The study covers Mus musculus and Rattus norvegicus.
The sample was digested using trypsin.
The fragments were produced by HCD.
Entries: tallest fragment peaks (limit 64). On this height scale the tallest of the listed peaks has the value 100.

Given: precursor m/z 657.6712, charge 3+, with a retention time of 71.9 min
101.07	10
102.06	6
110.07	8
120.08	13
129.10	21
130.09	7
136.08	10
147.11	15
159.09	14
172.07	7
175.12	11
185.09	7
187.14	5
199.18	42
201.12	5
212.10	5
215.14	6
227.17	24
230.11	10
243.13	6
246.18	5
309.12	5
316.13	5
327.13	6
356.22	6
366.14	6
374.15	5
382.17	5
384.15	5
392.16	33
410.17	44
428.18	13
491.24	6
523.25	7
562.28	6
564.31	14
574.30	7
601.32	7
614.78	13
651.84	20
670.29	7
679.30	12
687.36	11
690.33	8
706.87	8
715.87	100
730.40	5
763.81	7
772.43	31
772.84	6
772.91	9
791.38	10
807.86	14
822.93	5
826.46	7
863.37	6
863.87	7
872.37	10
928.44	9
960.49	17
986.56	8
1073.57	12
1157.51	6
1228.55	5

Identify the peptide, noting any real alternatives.
1. (-17.03)-QNTTLGATQLTERPAC(+57.02)VK, firm

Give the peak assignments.
101.07: imm(Q)
102.06: imm(E)
129.10: y1-H2O
130.09: y1-NH3
147.11: y1
187.14: TL-CO internal
212.10: TQ-H2O internal
215.14: TL internal
230.11: TQ internal
246.18: y2
309.12: b3-H2O
327.13: b3
410.17: b4-H2O
428.18: b4
523.25: b5-H2O
574.30: y5
601.32: y10²⁺
651.84: y11²⁺
687.36: y12²⁺
706.87: y13-H2O²⁺
715.87: y13²⁺
730.40: y6
822.93: y15²⁺
960.49: y8
1073.57: y9

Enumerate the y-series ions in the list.
y1, y2, y5, y6, y8, y9, y10, y11, y12, y13 and y15.

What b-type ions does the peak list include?
b3 and b4.

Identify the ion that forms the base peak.
The m/z 715.87 peak is y13²⁺, meaning the last 13 residues (GATQLTERPACVK), charge 2+.

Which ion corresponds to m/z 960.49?
Assignment for m/z 960.49: y8, i.e. the last 8 residues (TERPACVK), charge 1+.